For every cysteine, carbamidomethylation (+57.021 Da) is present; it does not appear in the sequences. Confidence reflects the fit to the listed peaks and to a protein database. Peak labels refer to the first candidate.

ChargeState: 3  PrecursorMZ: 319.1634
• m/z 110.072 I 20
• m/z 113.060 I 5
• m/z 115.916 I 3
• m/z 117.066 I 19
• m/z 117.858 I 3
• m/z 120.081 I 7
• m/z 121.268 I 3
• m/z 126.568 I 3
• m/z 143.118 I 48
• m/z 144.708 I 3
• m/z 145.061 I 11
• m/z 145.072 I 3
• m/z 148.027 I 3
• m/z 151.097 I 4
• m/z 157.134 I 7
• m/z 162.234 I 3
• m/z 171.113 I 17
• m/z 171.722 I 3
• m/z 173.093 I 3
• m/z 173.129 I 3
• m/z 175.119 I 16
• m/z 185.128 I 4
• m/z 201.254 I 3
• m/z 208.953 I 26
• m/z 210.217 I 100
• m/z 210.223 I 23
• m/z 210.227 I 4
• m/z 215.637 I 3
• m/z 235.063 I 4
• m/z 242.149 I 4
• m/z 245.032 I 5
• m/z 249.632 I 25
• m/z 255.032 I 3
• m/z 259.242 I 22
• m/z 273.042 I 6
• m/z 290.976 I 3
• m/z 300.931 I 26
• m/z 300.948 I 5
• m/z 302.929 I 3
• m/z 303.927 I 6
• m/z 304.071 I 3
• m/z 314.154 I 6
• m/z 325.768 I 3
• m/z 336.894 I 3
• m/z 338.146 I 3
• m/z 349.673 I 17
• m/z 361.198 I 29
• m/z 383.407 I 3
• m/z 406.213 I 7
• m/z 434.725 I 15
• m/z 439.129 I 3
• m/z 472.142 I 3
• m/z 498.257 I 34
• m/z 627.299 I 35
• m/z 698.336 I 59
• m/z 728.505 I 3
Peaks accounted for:
175.119	y1 +R
361.198	y2 +W
498.257	y3 +H
249.632	y3(2+)
627.299	y4 +E
314.154	y4(2+)
698.336	y5 +A
349.673	y5(2+)
406.213	y6(2+) +L
434.725	y7(2+) +G
145.061	b2 +SG
117.066	a2
143.118	GL-CO internal
157.134	LA-CO internal
171.113	GL internal
185.128	LA internal
242.149	GLA internal
338.146	AEH internal
110.072	H immonium
Best candidate: SGLAEHWR
Reliability: 99%
Also possible: none
Mods: none
Elemental formula: C42H62N14O12
Monoisotopic mass: 954.4672 Da
Explained intensity: 55%
Protein match: Zinc finger protein 766 (ZNF766, Q5HY98)
Position in protein: 228-235
Precursor neutral mass: 954.468 Da
Residues whose order the peaks leave open: none

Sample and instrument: The sample was prepared from Homo sapiens. Sample details: strain: U2OS; material: cells; extract: SUMO-modified peptides enriched; method: Q Exactive HF, fractionated; fraction: fraction 3. The digesting enzyme was trypsin. Method used for fragmentation: HCD.